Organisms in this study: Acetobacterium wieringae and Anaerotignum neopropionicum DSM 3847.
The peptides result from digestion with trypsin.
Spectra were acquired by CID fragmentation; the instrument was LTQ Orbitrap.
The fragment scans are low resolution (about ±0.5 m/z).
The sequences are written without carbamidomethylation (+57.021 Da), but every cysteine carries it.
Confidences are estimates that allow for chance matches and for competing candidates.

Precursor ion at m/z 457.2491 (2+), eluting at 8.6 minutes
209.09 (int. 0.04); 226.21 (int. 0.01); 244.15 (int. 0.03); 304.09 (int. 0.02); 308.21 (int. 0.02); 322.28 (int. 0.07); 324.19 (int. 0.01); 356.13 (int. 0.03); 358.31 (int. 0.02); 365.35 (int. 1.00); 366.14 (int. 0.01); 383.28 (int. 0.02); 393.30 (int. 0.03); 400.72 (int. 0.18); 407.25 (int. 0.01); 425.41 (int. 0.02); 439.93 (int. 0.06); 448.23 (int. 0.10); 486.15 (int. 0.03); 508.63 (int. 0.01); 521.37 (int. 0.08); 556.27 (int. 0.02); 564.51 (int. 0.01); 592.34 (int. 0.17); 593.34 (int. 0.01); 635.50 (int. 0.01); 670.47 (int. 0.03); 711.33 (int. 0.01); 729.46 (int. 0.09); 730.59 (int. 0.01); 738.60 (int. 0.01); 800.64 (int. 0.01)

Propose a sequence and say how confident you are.
- IAHAYNPK [very high]

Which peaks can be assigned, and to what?
244.15 [y2 +PK] | 358.31 [y3 +N] | 521.37 [y4 +Y] | 592.34 [y5 +A] | 729.46 [y6 +H] | 365.35 [y6^2] | 400.72 [y7^2 +A] | 322.28 [b3 +IAH] | 393.30 [b4 +A] | 670.47 [b6 +YN] | 448.23 [precursor-18^2] | 593.34 [y5 13C] | 730.59 [y6 13C]

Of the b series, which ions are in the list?
b3, b4 and b6.